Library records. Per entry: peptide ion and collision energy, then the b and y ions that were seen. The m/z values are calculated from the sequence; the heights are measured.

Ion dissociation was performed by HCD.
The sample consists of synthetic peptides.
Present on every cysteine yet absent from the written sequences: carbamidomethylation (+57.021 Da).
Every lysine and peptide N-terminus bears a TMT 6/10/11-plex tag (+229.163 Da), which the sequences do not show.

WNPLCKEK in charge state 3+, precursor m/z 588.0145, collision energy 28
-----
376.276,19% "y1+"
416.250,29% "b1+"
431.792,7% "y3++"
505.318,8% "y2+"
511.807,12% "y4++"
530.292,44% "b2+"
568.349,6% "y5++"
616.875,100% "y6++"
629.363,8% "b6++"
673.897,69% "y7++"
693.884,13% "b7++"
740.429,4% "b4+"
862.576,2% "y3+"
1022.607,3% "y4+"
1232.744,2% "y6+"
-----

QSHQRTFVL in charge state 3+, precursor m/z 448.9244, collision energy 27
-----
120.081,2% "Imm-F"
132.102,22% "y1+"
231.170,4% "y2+"
291.664,4% "b3++"
355.693,2% "b4++"
358.229,2% "b1+"
433.743,3% "b5++"
445.261,4% "b2+"
484.267,9% "b6++"
557.801,100% "b7++"
582.320,2% "b3+"
607.336,66% "b8++"
635.388,3% "y5+"
763.446,7% "y6+"
-----

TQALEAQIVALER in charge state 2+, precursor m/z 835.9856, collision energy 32
-----
175.119,100% "y1+"
331.218,60% "b1+"
459.276,60% "b2+"
488.283,20% "y4+"
530.314,60% "b3+"
643.398,60% "b4+"
772.440,80% "b5+"
828.494,20% "y7+"
843.477,40% "b6+"
899.531,60% "y8+"
971.536,80% "b7+"
1028.573,40% "y9+"
1084.620,40% "b8+"
1141.658,40% "y10+"
1183.688,40% "b9+"
1212.695,40% "y11+"
1254.725,20% "b10+"
1340.753,40% "y12+"
1496.852,20% "b12+"
-----

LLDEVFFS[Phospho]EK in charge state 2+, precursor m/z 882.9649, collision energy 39
-----
343.254,90% "b1+"
376.276,100% "y1+"
456.338,29% "b2+"
505.318,19% "y2+"
571.365,92% "b3+"
700.408,72% "b4+"
799.476,55% "b5+"
946.545,29% "b6+"
1093.613,12% "b7+"
-----

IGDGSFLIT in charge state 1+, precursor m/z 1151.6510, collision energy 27
-----
343.254,10% "b1+"
400.276,3% "b2+"
515.303,39% "b3+"
572.324,4% "b4+"
659.356,12% "b5+"
806.425,28% "b6+"
809.404,2% "y8+"
919.509,67% "b7+"
1032.593,100% "b8+"
-----

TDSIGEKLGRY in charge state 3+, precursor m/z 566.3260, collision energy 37
-----
182.081,14% "y1+"
331.218,12% "b1+"
338.182,5% "y2+"
395.204,7% "y3+"
433.276,19% "y5++"
446.245,77% "b2+"
508.288,9% "y4+"
526.309,7% "y7++"
533.277,60% "b3+"
582.851,7% "y8++"
595.345,70% "b7++"
626.367,100% "y9++"
646.361,19% "b4+"
651.887,26% "b8++"
680.398,42% "b9++"
683.880,19% "y10++"
703.382,28% "b5+"
832.425,21% "b6+"
1051.610,16% "y7+"
-----

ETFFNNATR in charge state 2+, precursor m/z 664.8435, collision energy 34
-----
175.119,100% "y1+"
276.167,12% "y2+"
347.204,12% "y3+"
359.213,86% "b1+"
460.260,48% "b2+"
461.247,11% "y4+"
575.290,14% "y5+"
607.329,89% "b3+"
722.358,20% "y6+"
754.397,65% "b4+"
868.440,69% "b5+"
869.426,59% "y7+"
970.474,89% "y8+"
982.483,36% "b6+"
1053.520,39% "b7+"
1154.568,40% "b8+"
-----

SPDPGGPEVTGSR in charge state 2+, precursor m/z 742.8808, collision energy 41
-----
175.119,11% "y1+"
262.151,2% "y2+"
317.202,32% "b1+"
319.172,4% "y3+"
420.220,4% "y4+"
478.743,3% "y10++"
519.289,13% "y5+"
529.282,54% "b3+"
683.356,4% "b5+"
740.378,13% "b6+"
745.384,4% "y7+"
802.405,5% "y8+"
859.427,5% "y9+"
956.480,100% "y10+"
966.473,6% "b8+"
1168.559,3% "y12+"
-----

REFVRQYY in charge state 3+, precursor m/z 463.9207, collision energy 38
-----
182.081,71% "y1+"
193.639,36% "b1++"
258.161,38% "b2++"
331.695,14% "b3++"
345.145,19% "y2+"
381.229,17% "b4++"
459.280,100% "b5++"
523.309,10% "b6++"
629.304,16% "y4+"
728.373,13% "y5+"
761.451,10% "b4+"
875.441,24% "y6+"
1004.484,11% "y7+"
-----

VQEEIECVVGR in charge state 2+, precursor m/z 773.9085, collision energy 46
-----
175.119,67% "y1+"
232.140,20% "y2+"
329.239,54% "b1+"
331.209,15% "y3+"
430.277,10% "y4+"
457.297,36% "b2+"
586.340,46% "b3+"
590.308,27% "y5+"
715.382,100% "b4+"
719.350,7% "y6+"
828.466,32% "b5+"
832.435,12% "y7+"
957.509,27% "b6+"
961.477,8% "y8+"
1090.520,6% "y9+"
1117.540,5% "b7+"
1218.578,2% "y10+"
-----

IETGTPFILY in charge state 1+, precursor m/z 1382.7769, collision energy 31
-----
343.254,16% "b1+"
472.297,26% "b2+"
573.345,19% "b3+"
630.366,32% "b4+"
652.370,5% "y5+"
731.414,100% "b5+"
828.466,4% "b6+"
975.535,67% "b7+"
1088.619,59% "b8+"
1201.703,31% "b9+"
-----

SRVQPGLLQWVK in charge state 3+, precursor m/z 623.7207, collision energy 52
-----
237.155,24% "b2++"
286.690,5% "b3++"
317.202,16% "b1+"
350.719,24% "b4++"
376.276,100% "y1+"
399.245,9% "b5++"
427.756,50% "b6++"
473.303,22% "b2+"
475.344,58% "y2+"
484.298,23% "b7++"
540.840,6% "b8++"
572.372,29% "b3+"
661.423,14% "y3+"
700.430,19% "b4+"
789.482,5% "y4+"
854.505,20% "b6+"
967.589,9% "b7+"
1080.673,5% "b8+"
-----

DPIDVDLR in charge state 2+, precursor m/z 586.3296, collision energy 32
-----
175.119,9% "y1+"
288.203,100% "y2+"
345.197,28% "b1+"
442.250,1% "b2+"
502.298,12% "y4+"
555.334,3% "b3+"
670.361,24% "b4+"
769.429,3% "b5+"
827.462,22% "y7+"
884.456,64% "b6+"
997.540,2% "b7+"
-----